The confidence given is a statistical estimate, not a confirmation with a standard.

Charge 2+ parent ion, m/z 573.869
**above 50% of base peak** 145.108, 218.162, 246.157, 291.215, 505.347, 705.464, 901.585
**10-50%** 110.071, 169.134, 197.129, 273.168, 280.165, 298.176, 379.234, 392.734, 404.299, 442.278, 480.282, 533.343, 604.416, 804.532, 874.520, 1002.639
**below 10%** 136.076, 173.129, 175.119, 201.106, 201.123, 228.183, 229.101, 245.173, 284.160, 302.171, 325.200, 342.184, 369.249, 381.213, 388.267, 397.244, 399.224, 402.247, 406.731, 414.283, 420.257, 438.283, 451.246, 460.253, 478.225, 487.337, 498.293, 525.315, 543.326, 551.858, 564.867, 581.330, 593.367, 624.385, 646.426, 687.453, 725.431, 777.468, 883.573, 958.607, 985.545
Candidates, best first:
#1 (+144.10)-TPVTVTLK(+144.10) (0.99)
Mods: an iTRAQ 4-plex tag on the N-terminus and an iTRAQ 4-plex tag on K8
Chemical formula: C47[13C]6H95N11[15N]2O14
Theoretical neutral mass: 1145.7263 Da
Explained intensity: 74%
Measured neutral mass: 1145.723 Da
Order not shown by the fragments: none
Annotation: [(291.215, "y1"), (404.299, "y2"), (505.347, "y3"), (604.416, "y4"), (705.464, "y5"), (804.532, "y6"), (901.585, "y7"), (246.157, "b1"), (442.278, "b3"), (543.326, "b4"), (487.337, "y3-H2O"), (687.453, "y5-H2O"), (883.573, "y7-H2O"), (325.200, "b2-H2O"), (525.315, "b4-H2O"), (624.385, "b5-H2O"), (725.431, "b6-H2O"), (218.162, "a1"), (414.283, "a3"), (564.867, "prec-H2O 2+"), (169.134, "internal PV-CO"), (173.129, "internal VT-CO"), (197.129, "internal PV"), (201.123, "internal VT"), (280.165, "internal PVT-H2O"), (284.160, "internal TVT-H2O"), (298.176, "internal PVT"), (302.171, "internal TVT"), (397.244, "internal PVTV"), (498.293, "internal PVTVT"), (145.108, "intact tag")]

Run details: The sample was prepared from Mus musculus. Conditions of this sample: material: sperm; itraq mix: Cmtm4 knockout and wild type. Digestion of the proteins employed trypsin. Source instrument: Q Exactive.